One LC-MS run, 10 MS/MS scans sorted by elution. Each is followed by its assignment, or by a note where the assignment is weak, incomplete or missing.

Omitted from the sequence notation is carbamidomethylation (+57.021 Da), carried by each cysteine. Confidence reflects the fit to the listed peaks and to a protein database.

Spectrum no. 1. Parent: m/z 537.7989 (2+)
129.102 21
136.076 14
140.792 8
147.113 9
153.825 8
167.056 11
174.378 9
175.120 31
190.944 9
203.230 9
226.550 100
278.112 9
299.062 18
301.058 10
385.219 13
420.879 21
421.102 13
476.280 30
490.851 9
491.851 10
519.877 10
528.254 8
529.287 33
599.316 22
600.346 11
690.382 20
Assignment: RLDVDVTTR
Estimated probability: 0.90
Chemical formula: C44H79N15O16
Monoisotopic mass: 1073.5829 Da
Share of listed intensity explained: 32%
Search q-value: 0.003
Precursor neutral mass: 1073.583 Da
Annotation:
y(1): 175.120
b(3): 385.219
y(4): 476.280
precursor-NH3(2+): 529.287
b(5): 599.316
y(6): 690.382

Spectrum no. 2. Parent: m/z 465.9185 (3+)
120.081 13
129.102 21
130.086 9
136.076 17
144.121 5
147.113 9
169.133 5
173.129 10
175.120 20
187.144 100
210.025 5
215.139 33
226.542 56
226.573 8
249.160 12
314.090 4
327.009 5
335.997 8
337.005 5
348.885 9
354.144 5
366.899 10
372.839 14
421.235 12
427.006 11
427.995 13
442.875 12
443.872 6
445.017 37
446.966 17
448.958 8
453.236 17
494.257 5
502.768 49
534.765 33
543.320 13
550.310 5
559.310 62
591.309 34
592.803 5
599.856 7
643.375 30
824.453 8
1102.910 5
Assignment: TLIYSGRPM(ox)SVR
Estimated probability: 0.90
Chemical formula: C60H102N18O18S
Monoisotopic mass: 1394.7340 Da
Share of listed intensity explained: 49%
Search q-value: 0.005
Precursor neutral mass: 1394.734 Da
Annotation:
Imm-Y: 136.076
y(1): 175.120
a(2): 187.144
b(2): 215.139
y(8)-CH4SO(2+): 421.235
y(8)(2+): 453.236
y(9)-CH4SO(2+): 502.768
y(9)(2+): 534.765
y(10)-CH4SO(2+): 559.310
y(10)(2+): 591.309

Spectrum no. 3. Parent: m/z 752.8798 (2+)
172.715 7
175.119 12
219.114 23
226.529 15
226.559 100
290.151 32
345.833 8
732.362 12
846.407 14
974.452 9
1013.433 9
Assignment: AFALQQNASGAAGGNK
Estimated probability: 0.90
Chemical formula: C63H101N21O22
Monoisotopic mass: 1503.7430 Da
Share of listed intensity explained: 33%
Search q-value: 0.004
Precursor neutral mass: 1503.745 Da
Annotation:
b(2): 219.114
b(3): 290.151
y(9): 732.362
y(10): 846.407

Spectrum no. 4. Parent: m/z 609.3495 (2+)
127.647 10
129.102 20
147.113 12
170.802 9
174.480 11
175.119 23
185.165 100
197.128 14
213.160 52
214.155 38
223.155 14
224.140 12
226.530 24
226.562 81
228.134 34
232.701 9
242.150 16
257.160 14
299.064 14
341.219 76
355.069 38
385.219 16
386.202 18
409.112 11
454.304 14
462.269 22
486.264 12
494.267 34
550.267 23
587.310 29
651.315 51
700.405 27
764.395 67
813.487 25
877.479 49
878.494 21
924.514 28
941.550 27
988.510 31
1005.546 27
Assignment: IVQILTM(ox)QQK
Estimated probability: 0.99
Chemical formula: C53H96N14O16S
Monoisotopic mass: 1216.6849 Da
Share of listed intensity explained: 67%
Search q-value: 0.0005
Precursor neutral mass: 1216.684 Da
Annotation:
y(1)-H2O: 129.102
y(1): 147.113
a(2): 185.165
b(2): 213.160
internal QI-CO: 214.155
internal VQ: 228.134
internal QI: 242.150
y(2)-H2O: 257.160
b(3): 341.219
y(3)-H2O: 385.219
y(3)-NH3: 386.202
b(4): 454.304
y(8)-H2O(2+): 494.267
y(4): 550.267
y(5): 651.315
y(6)-CH4SO: 700.405
y(6): 764.395
y(7)-CH4SO: 813.487
y(7): 877.479
y(8)-CH4SO: 941.550
y(8)-NH3: 988.510
y(8): 1005.546

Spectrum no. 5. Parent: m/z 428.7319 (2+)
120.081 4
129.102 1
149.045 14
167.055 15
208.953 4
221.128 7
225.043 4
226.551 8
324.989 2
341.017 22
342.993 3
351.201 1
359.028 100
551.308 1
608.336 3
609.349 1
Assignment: TFGVTFGK
Estimated probability: 0.90
Chemical formula: C41H61N9O11
Monoisotopic mass: 855.4491 Da
Share of listed intensity explained: 9%
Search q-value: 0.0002
Precursor neutral mass: 855.449 Da
Annotation:
Imm-F: 120.081
y(1)-H2O: 129.102
a(2): 221.128
y(3): 351.201
y(5): 551.308
y(6): 608.336

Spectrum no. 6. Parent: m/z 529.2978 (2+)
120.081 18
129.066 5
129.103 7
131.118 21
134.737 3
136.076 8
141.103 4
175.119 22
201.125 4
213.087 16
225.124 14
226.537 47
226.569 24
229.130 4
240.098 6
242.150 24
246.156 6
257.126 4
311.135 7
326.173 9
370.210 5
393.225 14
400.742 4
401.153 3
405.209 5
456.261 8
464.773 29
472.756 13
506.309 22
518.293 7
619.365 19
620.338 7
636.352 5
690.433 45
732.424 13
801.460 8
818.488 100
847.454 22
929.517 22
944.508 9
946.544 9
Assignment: LPDITLTER
Estimated probability: 0.99
Chemical formula: C46H80N12O16
Monoisotopic mass: 1056.5815 Da
Share of listed intensity explained: 16%
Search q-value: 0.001
Precursor neutral mass: 1056.581 Da
Annotation:
y(1): 175.119
b(3): 326.173
y(3): 405.209
y(8)(2+): 472.756
y(4): 518.293
y(6): 732.424
y(7): 847.454
y(8): 944.508

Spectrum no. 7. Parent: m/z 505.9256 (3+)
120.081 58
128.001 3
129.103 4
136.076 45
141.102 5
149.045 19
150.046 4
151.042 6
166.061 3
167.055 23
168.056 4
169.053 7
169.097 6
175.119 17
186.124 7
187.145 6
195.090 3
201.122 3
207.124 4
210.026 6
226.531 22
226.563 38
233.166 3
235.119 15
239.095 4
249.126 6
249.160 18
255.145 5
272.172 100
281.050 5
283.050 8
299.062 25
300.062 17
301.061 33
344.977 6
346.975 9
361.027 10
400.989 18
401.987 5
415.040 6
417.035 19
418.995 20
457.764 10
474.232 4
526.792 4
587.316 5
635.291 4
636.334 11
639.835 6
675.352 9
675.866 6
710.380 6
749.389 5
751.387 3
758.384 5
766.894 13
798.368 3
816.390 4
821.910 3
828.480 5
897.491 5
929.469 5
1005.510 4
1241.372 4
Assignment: YLPHMSSLLSDPR
Estimated probability: 0.90
Chemical formula: C67H106N18O20S
Monoisotopic mass: 1514.7551 Da
Share of listed intensity explained: 28%
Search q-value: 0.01
Precursor neutral mass: 1514.755 Da
Annotation:
Imm-Y: 136.076
y(1): 175.119
a(2): 249.160
y(2)-NH3: 255.145
y(2): 272.172
y(4): 474.232
y(5): 587.316
precursor(2+): 758.384
b(7)-H2O: 798.368
b(8): 929.469
y(9): 1005.510

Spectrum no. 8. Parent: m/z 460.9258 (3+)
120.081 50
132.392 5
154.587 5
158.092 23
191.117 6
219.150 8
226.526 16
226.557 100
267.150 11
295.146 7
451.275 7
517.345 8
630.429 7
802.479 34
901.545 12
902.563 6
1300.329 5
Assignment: NAFFVGDILTKR
Estimated probability: 0.90
Chemical formula: C64H101N17O17
Monoisotopic mass: 1379.7561 Da
Share of listed intensity explained: 51%
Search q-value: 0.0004
Precursor neutral mass: 1379.756 Da
Annotation:
Imm-F: 120.081
a(2): 158.092
internal FF-CO: 267.150
internal FF: 295.146
y(8)(2+): 451.275
y(4): 517.345
y(5): 630.429
y(7): 802.479
y(8): 901.545

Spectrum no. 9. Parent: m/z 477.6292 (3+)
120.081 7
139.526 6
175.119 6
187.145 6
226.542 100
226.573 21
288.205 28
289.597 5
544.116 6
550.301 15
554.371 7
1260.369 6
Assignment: KIGVVGLTLFDLR
Estimated probability: 0.90
Chemical formula: C67H115N17O17
Monoisotopic mass: 1429.8657 Da
Share of listed intensity explained: 30%
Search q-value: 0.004
Precursor neutral mass: 1429.866 Da
Annotation:
Imm-F: 120.081
y(1): 175.119
y(2): 288.205
y(4): 550.301
b(6): 554.371

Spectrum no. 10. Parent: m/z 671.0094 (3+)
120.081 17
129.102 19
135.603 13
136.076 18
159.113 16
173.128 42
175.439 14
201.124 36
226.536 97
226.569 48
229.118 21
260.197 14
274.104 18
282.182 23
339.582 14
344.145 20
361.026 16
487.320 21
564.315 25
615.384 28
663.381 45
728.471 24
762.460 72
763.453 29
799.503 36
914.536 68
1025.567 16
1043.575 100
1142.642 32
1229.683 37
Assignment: ASDLEAYGSNQIVVFLER
Estimated probability: 0.60
Close rivals: something unlisted 0.40
Precursor neutral mass: 2010.006 Da
Annotation:
Imm-F: 120.081
Imm-Y: 136.076
b(3): 274.104
y(4): 564.315
y(5): 663.381
y(6): 762.460
Apparently also in the isolation window: LSVEDALQQVLK (2+, m/z 671.88): b(2) 201.124, y(2) 260.197, y(4) 487.320, y(5) 615.384, y(6) 728.471, y(7) 799.503, y(8) 914.536, y(9) 1043.575, y(10) 1142.642

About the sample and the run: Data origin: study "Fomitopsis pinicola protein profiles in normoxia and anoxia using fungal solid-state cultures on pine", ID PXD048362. Source species: Fomitopsis pinicola. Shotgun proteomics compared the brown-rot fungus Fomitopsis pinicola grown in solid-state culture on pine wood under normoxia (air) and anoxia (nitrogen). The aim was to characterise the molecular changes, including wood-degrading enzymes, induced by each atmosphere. Proteolysis: trypsin. MS used: Orbitrap Exploris 480.